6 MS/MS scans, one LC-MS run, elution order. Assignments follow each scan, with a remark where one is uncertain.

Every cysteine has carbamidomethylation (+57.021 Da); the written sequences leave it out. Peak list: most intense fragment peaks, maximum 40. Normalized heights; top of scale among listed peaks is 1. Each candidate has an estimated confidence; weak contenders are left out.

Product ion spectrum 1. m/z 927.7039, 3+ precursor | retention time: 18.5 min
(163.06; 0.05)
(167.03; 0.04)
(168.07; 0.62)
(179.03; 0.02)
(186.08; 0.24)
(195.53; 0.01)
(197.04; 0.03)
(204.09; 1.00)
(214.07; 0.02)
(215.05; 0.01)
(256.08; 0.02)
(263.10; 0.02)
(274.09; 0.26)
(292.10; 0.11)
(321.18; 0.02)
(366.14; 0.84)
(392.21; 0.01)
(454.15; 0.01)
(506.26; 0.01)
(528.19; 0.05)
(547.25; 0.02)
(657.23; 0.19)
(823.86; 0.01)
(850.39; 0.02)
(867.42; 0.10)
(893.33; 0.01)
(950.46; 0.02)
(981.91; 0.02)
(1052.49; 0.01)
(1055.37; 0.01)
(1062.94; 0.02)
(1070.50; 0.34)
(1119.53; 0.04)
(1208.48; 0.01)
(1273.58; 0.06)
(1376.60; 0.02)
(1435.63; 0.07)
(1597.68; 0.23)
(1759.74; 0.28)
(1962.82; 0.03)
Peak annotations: 321.18 (y3 +SSK), 392.21 (y4 +A), 506.26 (y5 +N), 263.10 (b2 +DF), 547.25 (b5 +VNA), 168.07 (ox HexNAc-2H2O), 186.08 (ox HexNAc-H2O), 204.09 (ox HexNAc), 274.09 (ox NeuAc-H2O), 292.10 (ox NeuAc), 366.14 (ox HexHexNAc), 528.19 (ox Hex2HexNAc), 657.23 (ox HexHexNAcNeuAc), 867.42 (Y0), 1070.50 (Y1), 1273.58 (Y2), 1435.63 (Y3), 1597.68 (Y4), 1759.74 (Y5)
ID: DFVN[+1913.6770]ASSK (fairly confident)
Explained intensity: 91%; Cleavages seen: 4 of 7; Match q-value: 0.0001; Observed mass: 2780.090 Da

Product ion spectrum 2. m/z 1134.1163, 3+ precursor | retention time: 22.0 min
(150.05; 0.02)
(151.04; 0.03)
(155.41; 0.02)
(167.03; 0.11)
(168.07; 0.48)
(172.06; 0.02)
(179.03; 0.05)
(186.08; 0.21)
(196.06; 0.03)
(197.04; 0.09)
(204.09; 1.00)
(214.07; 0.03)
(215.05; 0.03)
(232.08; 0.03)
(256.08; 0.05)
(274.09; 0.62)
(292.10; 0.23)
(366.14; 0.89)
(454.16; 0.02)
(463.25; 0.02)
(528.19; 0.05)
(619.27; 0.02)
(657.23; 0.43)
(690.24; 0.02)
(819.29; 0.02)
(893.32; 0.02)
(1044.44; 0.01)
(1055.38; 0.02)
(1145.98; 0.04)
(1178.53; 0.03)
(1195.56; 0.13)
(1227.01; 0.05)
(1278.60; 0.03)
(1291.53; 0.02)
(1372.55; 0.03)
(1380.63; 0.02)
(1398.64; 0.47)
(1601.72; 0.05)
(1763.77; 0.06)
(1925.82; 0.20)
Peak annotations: 463.25 (y4), 619.27 (b5), 168.07 (ox HexNAc-2H2O), 186.08 (ox HexNAc-H2O), 204.09 (ox HexNAc), 274.09 (ox NeuAc-H2O), 292.10 (ox NeuAc), 366.14 (ox HexHexNAc), 528.19 (ox Hex2HexNAc), 657.23 (ox HexHexNAcNeuAc), 1044.44 (Y5++), 1195.56 (Y0), 1398.64 (Y1), 1601.72 (Y2), 1763.77 (Y3), 1925.82 (Y4)
ID: DIENFN[+2204.7724]STQK (fairly confident)
Explained intensity: 86%; Cleavages seen: 2 of 9; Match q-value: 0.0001; Observed mass: 3399.327 Da

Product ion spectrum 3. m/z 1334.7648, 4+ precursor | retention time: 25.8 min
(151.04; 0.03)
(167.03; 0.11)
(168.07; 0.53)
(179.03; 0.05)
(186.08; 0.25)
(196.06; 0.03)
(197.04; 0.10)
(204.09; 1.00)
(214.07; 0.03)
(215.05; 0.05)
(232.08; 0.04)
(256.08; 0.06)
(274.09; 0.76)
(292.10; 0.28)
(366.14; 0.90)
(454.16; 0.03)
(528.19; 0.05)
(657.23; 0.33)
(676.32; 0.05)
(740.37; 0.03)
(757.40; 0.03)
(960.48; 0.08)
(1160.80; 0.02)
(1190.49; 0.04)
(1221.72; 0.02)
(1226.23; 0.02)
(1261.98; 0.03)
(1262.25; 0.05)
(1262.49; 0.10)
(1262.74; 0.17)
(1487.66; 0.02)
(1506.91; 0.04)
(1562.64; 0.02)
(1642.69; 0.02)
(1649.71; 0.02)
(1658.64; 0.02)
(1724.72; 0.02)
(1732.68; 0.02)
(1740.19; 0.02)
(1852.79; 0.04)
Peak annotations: none
ID: no peptide assigned
Observed mass: 5335.030 Da

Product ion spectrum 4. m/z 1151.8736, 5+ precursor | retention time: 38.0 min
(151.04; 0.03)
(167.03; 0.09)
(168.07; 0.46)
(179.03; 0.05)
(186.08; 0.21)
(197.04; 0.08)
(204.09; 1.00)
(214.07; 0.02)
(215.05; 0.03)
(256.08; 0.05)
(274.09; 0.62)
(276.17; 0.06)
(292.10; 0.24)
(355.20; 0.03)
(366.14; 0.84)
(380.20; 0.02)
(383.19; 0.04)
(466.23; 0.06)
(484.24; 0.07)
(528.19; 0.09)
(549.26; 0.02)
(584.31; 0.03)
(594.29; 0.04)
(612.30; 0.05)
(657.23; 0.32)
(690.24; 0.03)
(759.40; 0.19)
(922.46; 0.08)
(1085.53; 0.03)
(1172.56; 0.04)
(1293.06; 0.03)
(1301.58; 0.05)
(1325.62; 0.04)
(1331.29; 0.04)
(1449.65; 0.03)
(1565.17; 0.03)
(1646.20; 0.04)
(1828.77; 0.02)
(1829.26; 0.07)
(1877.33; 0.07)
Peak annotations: none
ID: unidentified
Observed mass: 5754.332 Da

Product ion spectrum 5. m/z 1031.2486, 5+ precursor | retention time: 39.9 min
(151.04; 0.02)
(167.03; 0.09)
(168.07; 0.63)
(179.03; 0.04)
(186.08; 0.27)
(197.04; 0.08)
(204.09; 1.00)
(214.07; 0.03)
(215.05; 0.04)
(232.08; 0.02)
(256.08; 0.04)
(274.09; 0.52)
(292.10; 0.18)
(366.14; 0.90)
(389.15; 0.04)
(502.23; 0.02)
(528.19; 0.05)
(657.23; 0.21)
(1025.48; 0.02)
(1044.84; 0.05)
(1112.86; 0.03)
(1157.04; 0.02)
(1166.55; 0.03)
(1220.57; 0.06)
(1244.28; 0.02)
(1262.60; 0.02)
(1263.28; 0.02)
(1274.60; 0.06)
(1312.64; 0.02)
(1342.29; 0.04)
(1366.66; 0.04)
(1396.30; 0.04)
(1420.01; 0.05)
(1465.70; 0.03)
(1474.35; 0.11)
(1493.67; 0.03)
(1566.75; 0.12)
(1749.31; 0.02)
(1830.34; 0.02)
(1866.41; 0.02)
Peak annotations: none
ID: none found
Observed mass: 5151.207 Da

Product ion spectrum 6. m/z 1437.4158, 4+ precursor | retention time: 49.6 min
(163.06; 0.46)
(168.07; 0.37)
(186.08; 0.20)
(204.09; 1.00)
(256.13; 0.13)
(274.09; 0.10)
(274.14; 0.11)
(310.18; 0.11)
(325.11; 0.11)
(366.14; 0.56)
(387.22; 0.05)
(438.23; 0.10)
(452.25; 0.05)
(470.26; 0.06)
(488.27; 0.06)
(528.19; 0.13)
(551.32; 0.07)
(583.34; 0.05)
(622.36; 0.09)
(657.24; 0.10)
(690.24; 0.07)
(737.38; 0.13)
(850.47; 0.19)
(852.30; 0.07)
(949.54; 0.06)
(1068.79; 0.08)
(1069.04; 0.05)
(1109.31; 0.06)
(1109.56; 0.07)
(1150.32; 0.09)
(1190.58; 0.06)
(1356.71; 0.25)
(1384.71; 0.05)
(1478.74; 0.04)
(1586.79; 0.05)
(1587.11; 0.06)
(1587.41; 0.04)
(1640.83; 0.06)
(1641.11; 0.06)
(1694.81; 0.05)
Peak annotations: none
ID: unassigned
Observed mass: 5745.634 Da

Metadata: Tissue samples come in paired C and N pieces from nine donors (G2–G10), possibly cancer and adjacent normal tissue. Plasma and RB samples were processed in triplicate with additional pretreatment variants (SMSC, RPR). Sample conditions: material: plasma. The proteins underwent trypsin digestion. Dissociation method: HCD.